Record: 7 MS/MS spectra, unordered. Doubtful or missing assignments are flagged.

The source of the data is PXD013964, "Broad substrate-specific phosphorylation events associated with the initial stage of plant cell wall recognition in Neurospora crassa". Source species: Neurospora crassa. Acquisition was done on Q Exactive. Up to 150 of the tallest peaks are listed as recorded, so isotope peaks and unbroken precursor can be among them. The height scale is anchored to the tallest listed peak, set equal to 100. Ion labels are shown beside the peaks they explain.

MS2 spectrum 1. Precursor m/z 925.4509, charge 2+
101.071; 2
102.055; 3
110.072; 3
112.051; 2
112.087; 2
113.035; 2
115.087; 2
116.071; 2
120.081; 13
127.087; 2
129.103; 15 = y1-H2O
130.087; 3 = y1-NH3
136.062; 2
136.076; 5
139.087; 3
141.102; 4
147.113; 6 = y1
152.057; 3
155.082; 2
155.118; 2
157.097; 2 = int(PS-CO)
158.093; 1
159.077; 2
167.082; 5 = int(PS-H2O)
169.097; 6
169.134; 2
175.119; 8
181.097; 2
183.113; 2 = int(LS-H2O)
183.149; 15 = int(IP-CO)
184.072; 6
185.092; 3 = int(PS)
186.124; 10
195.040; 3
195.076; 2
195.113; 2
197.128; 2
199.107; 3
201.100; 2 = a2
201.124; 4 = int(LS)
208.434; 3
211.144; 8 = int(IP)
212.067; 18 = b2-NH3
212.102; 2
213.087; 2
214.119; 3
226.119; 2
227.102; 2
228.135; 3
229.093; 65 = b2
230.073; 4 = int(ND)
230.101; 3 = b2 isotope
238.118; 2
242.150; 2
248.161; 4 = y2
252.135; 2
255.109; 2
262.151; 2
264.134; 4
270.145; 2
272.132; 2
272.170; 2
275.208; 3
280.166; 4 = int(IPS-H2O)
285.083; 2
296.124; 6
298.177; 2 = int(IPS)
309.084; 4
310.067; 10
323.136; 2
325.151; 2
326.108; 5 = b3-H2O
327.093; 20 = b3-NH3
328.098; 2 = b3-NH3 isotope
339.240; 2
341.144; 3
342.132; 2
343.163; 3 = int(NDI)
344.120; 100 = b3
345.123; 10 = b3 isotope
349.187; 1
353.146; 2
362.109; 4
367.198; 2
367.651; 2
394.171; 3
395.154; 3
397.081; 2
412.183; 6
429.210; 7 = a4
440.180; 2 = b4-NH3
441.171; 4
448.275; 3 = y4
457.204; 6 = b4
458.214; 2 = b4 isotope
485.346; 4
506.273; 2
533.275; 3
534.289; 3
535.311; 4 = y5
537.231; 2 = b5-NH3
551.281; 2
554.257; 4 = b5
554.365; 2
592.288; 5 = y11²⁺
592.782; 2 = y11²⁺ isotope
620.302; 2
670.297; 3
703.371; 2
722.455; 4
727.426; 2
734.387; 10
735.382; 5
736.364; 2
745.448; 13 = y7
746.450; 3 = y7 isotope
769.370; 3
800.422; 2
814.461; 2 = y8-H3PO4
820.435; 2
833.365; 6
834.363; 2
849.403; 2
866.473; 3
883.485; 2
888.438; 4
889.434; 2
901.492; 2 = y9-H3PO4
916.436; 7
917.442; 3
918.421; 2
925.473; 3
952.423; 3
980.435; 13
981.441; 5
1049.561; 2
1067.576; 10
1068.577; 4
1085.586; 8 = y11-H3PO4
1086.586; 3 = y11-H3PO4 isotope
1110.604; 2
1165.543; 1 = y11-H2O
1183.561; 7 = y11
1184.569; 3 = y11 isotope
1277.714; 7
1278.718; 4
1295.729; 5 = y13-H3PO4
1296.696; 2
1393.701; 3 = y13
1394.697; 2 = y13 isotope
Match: NNDIPIPSSS(ph)PLSSITK
Assignment confidence: moderate
Other contenders: NNDIPIPSS(ph)SPLSSITK (very weak); NNDIPIPS(ph)SSPLSSITK (very weak)
Measured neutral mass: 1848.887 Da

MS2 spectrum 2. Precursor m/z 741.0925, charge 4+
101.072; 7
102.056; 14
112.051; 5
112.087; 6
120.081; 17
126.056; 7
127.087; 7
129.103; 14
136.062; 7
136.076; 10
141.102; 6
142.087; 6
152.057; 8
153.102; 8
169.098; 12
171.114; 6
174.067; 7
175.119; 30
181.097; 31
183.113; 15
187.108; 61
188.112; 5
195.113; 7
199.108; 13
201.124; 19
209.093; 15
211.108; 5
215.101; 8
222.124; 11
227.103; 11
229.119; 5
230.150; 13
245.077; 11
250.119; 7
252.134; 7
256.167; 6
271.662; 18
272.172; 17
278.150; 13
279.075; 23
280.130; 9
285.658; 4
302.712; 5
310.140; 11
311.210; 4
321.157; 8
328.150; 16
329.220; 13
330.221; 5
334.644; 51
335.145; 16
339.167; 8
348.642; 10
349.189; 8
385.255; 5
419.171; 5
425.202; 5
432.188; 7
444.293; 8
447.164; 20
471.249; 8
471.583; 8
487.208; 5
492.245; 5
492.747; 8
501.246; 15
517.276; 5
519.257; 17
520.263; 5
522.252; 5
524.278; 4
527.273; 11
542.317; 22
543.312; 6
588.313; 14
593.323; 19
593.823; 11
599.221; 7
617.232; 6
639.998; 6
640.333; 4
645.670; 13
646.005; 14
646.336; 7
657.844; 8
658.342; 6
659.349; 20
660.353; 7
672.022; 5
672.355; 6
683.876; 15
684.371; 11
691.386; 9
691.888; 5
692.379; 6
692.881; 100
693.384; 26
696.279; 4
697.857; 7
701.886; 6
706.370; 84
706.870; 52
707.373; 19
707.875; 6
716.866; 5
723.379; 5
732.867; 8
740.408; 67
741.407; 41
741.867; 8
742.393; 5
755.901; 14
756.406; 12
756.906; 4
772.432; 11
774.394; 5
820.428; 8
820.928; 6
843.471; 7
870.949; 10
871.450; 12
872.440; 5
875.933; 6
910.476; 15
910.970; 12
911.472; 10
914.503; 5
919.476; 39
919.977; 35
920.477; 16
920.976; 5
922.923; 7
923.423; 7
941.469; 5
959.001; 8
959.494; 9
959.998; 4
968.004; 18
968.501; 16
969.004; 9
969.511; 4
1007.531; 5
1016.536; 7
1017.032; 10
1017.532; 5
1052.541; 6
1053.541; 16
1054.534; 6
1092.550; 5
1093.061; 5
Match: not identified
Measured neutral mass: 2960.341 Da

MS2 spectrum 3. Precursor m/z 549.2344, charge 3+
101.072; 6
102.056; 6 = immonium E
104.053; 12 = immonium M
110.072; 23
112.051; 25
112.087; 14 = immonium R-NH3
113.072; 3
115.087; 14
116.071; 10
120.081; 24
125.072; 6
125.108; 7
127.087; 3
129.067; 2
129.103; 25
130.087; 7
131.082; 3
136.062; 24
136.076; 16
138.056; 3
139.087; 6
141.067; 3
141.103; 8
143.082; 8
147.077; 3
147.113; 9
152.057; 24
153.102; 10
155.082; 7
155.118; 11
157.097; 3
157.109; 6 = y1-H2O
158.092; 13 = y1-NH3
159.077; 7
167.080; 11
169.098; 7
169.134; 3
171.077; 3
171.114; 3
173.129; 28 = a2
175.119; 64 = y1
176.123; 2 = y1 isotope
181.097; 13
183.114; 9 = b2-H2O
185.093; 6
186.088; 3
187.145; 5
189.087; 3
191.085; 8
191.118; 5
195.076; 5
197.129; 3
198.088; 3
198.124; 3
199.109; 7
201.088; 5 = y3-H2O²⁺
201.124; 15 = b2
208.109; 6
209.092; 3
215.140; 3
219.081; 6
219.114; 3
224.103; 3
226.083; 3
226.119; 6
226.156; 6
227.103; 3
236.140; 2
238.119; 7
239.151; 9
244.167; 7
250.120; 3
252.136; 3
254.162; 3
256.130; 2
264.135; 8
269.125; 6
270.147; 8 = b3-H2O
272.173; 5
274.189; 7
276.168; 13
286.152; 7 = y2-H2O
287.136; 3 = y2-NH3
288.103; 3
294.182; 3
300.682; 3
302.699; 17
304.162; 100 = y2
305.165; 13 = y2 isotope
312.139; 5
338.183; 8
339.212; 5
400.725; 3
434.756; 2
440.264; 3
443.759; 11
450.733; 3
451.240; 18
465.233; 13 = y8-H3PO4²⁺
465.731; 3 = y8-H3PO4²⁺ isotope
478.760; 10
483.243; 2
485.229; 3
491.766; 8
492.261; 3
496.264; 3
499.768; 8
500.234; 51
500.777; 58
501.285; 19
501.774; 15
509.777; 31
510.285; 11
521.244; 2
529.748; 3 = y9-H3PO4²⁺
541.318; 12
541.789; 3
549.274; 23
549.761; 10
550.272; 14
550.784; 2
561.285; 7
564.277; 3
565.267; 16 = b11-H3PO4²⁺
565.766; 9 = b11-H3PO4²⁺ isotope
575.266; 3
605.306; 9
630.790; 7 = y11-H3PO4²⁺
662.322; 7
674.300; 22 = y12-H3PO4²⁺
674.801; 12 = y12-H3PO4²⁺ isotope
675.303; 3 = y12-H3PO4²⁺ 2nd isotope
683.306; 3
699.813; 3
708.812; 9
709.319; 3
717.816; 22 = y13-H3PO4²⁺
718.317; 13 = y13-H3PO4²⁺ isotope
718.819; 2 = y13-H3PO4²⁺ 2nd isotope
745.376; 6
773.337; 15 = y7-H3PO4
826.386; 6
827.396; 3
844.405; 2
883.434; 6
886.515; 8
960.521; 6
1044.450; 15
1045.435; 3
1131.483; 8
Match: LSSMAERPS(ph)TSDER
Assignment confidence: very weak
Other contenders: LSSMAERPSTS(ph)DER (very weak); LSSMAERPST(ph)SDER (very weak)
Measured neutral mass: 1644.681 Da

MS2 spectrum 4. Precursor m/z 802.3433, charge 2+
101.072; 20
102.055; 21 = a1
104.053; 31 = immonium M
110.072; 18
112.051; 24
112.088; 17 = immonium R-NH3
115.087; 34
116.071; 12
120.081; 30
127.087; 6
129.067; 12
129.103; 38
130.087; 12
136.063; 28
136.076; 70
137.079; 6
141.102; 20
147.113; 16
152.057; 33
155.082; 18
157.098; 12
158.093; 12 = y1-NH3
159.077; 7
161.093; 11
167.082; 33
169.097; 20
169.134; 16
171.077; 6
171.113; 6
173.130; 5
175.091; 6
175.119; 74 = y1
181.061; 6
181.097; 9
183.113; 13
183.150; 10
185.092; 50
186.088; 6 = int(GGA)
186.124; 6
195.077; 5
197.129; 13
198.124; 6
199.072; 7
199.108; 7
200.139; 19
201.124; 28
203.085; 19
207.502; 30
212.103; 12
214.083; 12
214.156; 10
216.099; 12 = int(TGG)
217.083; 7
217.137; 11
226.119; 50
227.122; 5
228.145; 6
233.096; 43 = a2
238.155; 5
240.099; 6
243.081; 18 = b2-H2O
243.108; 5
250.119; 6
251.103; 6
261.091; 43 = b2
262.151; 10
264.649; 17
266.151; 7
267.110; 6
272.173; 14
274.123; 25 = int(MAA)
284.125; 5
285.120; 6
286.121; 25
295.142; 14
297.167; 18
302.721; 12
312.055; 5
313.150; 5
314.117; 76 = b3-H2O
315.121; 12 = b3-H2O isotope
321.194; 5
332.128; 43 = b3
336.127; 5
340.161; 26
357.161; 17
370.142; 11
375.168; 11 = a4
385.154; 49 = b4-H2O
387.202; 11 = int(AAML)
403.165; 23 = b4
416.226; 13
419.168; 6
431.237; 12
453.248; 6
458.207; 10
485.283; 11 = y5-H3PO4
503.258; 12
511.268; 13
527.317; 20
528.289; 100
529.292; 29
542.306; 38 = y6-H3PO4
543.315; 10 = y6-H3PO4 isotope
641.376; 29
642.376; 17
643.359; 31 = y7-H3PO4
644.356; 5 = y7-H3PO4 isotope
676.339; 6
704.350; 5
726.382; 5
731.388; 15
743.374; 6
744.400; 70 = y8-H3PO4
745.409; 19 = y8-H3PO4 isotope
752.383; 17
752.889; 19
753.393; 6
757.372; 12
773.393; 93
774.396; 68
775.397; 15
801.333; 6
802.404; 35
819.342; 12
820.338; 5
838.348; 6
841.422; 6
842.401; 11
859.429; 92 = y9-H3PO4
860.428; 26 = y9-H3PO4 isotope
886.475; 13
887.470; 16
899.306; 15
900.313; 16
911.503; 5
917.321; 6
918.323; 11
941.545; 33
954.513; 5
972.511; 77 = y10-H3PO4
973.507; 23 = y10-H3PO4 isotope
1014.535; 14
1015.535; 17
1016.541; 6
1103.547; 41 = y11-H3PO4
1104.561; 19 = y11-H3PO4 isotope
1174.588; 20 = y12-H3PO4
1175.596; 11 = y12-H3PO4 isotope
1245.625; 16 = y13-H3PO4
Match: EMAAMLDTTGGALS(ph)R
Assignment confidence: strong
Other contenders: EMAAMLDTT(ph)GGALSR (very weak)
Molecular formula: C61H107N18O26PS2
Theoretical neutral mass: 1602.6783 Da
Error: -3.9 ppm
Measured neutral mass: 1602.672 Da

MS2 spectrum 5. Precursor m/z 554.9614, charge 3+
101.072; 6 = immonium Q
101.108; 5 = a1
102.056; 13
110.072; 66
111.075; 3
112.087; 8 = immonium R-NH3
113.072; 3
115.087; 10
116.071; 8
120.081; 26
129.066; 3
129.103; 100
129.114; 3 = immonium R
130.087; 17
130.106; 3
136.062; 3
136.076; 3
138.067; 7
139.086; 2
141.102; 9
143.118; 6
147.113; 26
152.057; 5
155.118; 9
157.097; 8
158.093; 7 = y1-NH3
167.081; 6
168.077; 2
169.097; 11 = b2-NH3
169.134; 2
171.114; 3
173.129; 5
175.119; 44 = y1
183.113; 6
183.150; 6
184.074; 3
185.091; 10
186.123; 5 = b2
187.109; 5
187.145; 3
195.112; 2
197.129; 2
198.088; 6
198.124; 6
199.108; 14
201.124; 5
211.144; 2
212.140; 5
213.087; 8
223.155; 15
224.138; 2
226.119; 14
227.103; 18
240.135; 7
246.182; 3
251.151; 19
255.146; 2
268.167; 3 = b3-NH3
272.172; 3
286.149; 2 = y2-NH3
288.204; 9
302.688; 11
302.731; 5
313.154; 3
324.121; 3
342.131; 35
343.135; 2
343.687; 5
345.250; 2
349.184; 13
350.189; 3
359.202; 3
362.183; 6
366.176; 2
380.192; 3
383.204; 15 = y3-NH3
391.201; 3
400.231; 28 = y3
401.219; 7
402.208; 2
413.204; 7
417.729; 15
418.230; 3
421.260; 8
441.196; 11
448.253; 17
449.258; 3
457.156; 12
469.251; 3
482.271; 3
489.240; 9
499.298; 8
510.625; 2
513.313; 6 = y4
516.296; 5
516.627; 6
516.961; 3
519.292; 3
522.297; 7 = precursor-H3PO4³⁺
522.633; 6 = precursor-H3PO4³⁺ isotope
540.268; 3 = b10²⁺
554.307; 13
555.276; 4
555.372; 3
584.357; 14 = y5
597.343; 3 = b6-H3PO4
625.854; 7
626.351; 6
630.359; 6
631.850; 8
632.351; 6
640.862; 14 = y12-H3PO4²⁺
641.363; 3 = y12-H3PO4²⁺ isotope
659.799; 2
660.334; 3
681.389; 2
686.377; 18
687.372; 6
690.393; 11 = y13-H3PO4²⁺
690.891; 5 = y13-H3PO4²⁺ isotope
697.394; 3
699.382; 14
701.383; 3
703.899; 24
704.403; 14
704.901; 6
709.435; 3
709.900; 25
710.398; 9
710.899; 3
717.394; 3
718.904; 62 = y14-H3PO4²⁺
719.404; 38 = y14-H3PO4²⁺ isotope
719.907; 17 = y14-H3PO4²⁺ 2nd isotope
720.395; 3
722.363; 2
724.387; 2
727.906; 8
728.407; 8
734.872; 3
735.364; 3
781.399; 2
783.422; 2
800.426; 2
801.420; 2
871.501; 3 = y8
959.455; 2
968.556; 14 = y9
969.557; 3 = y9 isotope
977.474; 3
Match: KGVS(ph)SRPSSIAIPQR
Assignment confidence: weak
Other contenders: KGVSS(ph)RPSSIAIPQR (weak)
Measured neutral mass: 1661.862 Da

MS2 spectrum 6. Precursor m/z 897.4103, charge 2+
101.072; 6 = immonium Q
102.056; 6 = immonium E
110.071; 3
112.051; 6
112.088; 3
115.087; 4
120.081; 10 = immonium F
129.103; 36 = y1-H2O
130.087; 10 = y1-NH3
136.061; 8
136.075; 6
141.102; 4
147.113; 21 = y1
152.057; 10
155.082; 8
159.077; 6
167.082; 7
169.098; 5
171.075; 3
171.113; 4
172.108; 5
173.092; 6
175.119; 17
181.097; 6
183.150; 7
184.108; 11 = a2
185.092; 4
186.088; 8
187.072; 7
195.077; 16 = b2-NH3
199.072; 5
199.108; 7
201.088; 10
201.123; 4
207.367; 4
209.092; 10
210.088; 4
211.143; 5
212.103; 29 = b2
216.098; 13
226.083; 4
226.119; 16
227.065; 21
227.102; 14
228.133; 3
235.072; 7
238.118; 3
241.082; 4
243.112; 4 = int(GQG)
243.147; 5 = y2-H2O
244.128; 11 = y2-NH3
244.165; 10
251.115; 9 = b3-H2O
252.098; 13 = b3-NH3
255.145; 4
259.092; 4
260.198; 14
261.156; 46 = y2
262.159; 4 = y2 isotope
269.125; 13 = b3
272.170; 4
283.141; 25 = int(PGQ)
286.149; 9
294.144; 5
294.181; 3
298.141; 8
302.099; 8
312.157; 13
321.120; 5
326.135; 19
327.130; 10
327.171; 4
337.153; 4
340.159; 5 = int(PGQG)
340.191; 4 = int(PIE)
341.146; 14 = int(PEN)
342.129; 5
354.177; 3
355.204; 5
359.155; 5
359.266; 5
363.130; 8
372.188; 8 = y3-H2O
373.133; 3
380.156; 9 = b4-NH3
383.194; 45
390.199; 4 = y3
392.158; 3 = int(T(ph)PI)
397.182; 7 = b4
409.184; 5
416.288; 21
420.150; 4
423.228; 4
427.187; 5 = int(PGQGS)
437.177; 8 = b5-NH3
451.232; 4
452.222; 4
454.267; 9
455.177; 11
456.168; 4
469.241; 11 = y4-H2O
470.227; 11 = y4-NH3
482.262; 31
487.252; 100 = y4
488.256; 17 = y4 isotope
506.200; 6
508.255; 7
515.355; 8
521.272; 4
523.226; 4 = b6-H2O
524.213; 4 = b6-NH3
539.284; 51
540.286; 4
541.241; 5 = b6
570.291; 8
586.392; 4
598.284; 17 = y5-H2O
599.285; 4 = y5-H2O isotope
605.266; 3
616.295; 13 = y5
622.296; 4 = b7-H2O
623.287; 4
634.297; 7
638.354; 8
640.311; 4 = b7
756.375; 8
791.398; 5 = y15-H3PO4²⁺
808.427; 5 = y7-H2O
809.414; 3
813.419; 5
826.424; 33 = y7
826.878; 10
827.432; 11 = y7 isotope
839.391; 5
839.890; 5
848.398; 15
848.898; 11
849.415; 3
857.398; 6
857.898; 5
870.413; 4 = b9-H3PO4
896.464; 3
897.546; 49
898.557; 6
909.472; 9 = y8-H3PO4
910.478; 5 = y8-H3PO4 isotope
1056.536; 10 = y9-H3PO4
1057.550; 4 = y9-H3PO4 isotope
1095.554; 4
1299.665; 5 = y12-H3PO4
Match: NPGQGSVFT(ph)PIEPENK
Assignment confidence: very strong
Molecular formula: C75H117N20O29P
Theoretical neutral mass: 1792.8033 Da
Error: +1.5 ppm
Measured neutral mass: 1792.806 Da

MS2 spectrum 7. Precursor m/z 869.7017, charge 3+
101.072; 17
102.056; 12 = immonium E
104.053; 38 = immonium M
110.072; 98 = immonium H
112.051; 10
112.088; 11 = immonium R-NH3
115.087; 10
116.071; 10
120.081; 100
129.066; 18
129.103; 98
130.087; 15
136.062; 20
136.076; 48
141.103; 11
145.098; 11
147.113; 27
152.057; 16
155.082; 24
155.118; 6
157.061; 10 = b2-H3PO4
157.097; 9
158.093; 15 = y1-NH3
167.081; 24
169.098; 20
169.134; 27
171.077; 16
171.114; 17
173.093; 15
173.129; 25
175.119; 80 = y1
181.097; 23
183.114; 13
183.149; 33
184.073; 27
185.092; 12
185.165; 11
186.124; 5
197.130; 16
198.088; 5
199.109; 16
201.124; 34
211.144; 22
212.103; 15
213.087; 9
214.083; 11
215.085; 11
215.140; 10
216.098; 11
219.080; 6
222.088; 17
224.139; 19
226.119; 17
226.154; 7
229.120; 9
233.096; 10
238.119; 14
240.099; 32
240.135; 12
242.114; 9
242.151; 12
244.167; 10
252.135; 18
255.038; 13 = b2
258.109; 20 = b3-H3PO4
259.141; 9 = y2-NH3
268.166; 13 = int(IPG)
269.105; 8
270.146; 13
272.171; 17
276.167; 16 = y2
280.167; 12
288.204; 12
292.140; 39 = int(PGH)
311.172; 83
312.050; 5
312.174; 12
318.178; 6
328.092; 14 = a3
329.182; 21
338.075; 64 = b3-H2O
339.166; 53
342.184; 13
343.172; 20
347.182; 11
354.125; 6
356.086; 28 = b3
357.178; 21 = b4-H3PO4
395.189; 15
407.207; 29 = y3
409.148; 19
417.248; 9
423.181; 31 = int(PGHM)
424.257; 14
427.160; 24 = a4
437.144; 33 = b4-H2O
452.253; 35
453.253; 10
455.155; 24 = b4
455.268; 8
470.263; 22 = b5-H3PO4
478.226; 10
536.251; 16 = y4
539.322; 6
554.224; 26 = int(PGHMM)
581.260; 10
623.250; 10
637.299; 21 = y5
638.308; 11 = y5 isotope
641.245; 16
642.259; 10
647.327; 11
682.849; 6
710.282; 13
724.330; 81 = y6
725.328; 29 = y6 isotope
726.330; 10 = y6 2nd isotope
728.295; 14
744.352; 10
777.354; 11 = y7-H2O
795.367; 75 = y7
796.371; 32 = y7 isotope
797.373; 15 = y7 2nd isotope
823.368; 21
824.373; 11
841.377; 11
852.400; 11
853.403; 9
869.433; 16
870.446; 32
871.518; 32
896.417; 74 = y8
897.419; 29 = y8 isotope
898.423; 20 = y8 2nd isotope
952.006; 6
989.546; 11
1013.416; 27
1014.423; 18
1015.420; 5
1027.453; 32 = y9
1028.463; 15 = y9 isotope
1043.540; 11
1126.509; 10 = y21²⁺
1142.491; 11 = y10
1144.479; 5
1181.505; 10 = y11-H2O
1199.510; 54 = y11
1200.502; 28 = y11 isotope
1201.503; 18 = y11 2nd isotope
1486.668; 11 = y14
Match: SS(ph)TVIPGHMMSSIGDMTASTEMTR
Assignment confidence: weak
Other contenders: S(ph)STVIPGHMMSSIGDMTASTEMTR (weak)
Measured neutral mass: 2606.083 Da